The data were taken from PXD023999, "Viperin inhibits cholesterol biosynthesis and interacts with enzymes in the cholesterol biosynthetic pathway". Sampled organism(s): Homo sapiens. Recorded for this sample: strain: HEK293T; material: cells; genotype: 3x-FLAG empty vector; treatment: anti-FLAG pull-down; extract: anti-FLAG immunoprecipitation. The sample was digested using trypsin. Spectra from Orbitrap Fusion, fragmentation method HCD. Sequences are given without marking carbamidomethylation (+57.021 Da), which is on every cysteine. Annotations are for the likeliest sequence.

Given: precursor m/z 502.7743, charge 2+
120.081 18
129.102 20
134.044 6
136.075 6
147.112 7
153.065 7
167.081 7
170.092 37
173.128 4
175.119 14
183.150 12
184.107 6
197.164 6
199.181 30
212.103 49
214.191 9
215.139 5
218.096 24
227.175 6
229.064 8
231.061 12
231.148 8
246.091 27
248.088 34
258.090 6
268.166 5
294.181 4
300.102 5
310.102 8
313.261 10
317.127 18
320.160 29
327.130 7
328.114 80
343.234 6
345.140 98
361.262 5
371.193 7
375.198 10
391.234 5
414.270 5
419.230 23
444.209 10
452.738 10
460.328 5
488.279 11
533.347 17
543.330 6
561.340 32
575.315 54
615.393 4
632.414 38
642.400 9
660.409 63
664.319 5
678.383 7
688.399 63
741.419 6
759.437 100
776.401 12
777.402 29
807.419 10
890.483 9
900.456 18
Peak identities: y1 +D (134.044); y2 +N (248.088); y3 +P (345.140); y4 +V (444.209); b3 +KIT (343.234); b4 +A (414.270); b5 +F (561.340); b6 +V (660.409); y2-NH3 (231.061); y3-H2O (327.130); y3-NH3 (328.114); b5-H2O (543.330); b6-H2O (642.400); a2 (214.191); a5 (533.347); a6 (632.414); int. TAF (320.160); int. TAFV (419.230); imm(F) (120.081)
Proposed peptides:
1. KITAFVPND	99%
Modifications: none | Explained intensity: 41% | Cleavages seen: 6 of 8 | Protein: Small ribosomal subunit protein uS12 (RPS23, P62266) | Organism: Homo sapiens | Neutral mass: 1003.534 Da | Order not shown by the fragments: K1-T3